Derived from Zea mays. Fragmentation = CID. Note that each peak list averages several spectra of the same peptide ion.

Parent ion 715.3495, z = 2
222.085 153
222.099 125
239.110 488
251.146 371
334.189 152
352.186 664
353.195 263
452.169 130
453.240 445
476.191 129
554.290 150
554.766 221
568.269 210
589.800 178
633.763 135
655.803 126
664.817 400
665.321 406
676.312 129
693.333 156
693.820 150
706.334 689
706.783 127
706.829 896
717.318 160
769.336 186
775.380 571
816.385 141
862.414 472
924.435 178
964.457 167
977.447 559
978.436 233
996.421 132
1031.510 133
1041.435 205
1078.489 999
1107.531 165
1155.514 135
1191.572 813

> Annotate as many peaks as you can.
{"y8": 775.380, "y9 +S": 862.414, "y10 +D": 977.447, "y11 +T": 1078.489, "y12 +L": 1191.572, "y13²⁺ +H": 664.817, "b2 +TH": 239.110, "b3 +L": 352.186, "b4 +T": 453.240, "b5 +D": 568.269, "b8 +SGG": 769.336, "b11 +SNA": 1041.435, "y13-H2O²⁺": 655.803, "b3-H2O": 334.189, "b13-NH3²⁺": 633.763, "p-H2O²⁺": 706.334, "p-NH3²⁺": 706.829, "int. HL": 251.146, "b3 isotope": 353.195, "y13²⁺ isotope": 665.321, "y10 isotope": 978.436}

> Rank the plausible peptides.
THLTDSGGSNALEK
Assignment confidence: very high

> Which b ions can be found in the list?
b2, b3, b4, b5, b8 and b11.